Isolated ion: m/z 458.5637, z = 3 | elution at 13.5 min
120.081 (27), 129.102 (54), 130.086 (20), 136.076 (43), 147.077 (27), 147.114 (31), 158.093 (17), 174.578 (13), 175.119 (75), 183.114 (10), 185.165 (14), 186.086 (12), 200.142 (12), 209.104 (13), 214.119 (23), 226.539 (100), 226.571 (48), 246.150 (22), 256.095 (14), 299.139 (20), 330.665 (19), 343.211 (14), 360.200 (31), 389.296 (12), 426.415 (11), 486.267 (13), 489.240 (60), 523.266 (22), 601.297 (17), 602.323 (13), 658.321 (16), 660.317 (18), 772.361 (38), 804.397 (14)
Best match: LRSEDGNLENAR - 50%; alternatively LRSEDGNIENAR - 50%
Leucine and isoleucine cannot be told apart here.
Peak labels (top candidate):
120.081 27 unknown
129.102 54 unknown
130.086 20 unknown
136.076 43 unknown
147.077 27 unknown
147.114 31 unknown
158.093 17 y1-NH3
174.578 13 unknown
175.119 75 y1
183.114 10 unknown
185.165 14 unknown
186.086 12 unknown
200.142 12 unknown
209.104 13 unknown
214.119 23 unknown
226.539 100 unknown
226.571 48 unknown
246.150 22 unknown
256.095 14 unknown
299.139 20 unknown
330.665 19 unknown
343.211 14 unknown
360.200 31 y3
389.296 12 unknown
426.415 11 unknown
486.267 13 b4
489.240 60 y4
523.266 22 unknown
601.297 17 b5
602.323 13 y5
658.321 16 b6
660.317 18 unknown
772.361 38 b7
804.397 14 unknown

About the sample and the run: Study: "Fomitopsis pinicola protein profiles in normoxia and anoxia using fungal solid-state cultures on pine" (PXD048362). The sample was prepared from Fomitopsis pinicola. The protein sample was treated with trypsin for digestion. Spectra from Orbitrap Exploris 480.